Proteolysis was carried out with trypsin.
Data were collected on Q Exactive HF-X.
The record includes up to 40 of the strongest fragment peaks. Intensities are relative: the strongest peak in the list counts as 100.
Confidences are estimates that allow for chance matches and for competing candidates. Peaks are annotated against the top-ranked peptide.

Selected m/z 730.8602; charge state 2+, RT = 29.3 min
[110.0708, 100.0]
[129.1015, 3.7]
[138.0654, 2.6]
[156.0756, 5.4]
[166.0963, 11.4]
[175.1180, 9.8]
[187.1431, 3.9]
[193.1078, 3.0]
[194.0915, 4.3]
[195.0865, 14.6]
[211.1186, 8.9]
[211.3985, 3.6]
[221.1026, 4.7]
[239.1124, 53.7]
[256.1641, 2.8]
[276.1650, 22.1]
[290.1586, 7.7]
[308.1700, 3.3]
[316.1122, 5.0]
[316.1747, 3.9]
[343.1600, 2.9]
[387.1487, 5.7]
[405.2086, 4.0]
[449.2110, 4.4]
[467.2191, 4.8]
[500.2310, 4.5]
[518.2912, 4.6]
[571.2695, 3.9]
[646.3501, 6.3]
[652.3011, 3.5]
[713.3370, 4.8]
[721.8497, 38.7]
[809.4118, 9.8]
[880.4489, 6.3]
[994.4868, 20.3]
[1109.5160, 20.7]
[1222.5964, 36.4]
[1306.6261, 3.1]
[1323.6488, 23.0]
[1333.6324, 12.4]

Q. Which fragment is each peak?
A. 175.1180 is y1 +R, 276.1650 is y2 +T, 405.2086 is y3 +E, 518.2912 is y4 +L, 646.3501 is y5 +Q, 809.4118 is y6 +Y, 880.4489 is y7 +A, 994.4868 is y8 +N, 1109.5160 is y9 +D, 1222.5964 is y10 +L, 1323.6488 is y11 +T, 239.1124 is b2 +HT, 467.2191 is b4 +LD, 652.3011 is b6 +NA, 1306.6261 is y11-NH3, 221.1026 is b2-H2O, 449.2110 is b4-H2O, 211.1186 is a2, 721.8497 is p-H2O^2, 343.1600 is internal-LDN, 110.0708 is immonium H

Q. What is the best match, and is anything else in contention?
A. HTLDNAYQLETR 0.99

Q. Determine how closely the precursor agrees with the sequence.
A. The mass error is +0.2 ppm, as the calculated m/z is 730.8601.